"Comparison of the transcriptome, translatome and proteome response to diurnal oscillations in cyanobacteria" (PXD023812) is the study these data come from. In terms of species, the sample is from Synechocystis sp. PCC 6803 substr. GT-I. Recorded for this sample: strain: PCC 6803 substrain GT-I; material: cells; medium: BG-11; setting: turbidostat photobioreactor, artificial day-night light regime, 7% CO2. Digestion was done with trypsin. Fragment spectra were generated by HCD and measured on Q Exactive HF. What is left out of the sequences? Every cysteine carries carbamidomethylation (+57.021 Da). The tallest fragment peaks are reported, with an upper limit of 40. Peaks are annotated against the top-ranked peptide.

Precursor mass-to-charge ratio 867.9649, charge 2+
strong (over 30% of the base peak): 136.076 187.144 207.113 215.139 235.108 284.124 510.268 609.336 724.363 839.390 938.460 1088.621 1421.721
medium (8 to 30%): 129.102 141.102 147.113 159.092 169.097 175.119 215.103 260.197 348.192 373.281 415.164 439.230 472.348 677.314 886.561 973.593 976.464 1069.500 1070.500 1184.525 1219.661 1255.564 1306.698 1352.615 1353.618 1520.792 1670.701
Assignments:
ion	m/z
y1-H2O	129.102
y1	147.113
a2	187.144
b2	215.139
y2	260.197
y3	373.281
y4	472.348
y8	886.561
y9	973.593
y10	1088.621
y11	1219.661
y12	1306.698
y13	1421.721
y14	1520.792
Matches: {"TLVDSMDSTELAVLLK": "very strong"}
Theoretical neutral mass: 1733.9121 Da
Precursor mass error: +1.8 ppm
Explained intensity: 37%
Bond coverage: 11 of 15
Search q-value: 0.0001
From protein: Uncharacterized protein (slr5071, Q6ZEQ9)
Position in protein: 80-95
Organism: Synechocystis sp.
Observed mass: 1733.915 Da
Order not fixed by the main ion series: T1-L2, T9-A12